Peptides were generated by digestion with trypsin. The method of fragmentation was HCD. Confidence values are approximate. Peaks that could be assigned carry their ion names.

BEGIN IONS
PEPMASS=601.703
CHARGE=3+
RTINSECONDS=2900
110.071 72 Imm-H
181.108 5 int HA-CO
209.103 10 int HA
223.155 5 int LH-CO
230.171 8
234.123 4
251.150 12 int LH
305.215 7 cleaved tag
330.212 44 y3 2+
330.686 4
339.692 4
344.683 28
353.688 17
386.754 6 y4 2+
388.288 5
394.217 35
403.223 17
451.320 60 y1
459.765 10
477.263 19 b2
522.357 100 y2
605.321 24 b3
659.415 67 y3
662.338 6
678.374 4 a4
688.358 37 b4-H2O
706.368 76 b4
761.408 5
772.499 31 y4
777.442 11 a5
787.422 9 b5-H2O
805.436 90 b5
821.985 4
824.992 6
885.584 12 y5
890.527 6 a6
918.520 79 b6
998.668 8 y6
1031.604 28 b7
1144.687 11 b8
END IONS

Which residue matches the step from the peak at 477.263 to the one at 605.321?
The two peaks differ by 128.058; this matches glutamine (Q), residue mass 128.059.

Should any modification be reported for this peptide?
Yes: a TMTpro tag on the N-terminus and a TMTpro tag on K11.

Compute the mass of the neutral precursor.
In daltons, 1802.087, from (m/z − 1.00728) × 3.

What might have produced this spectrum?
(tmtpro)-GDQTVLILHAK(tmtpro)
Conf.: high
Runners-up: none

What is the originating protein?
Recombining binding protein suppressor of hairless (RBPJ, Q06330), residues 44 to 54.

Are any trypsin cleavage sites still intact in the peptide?
Zero missed sites.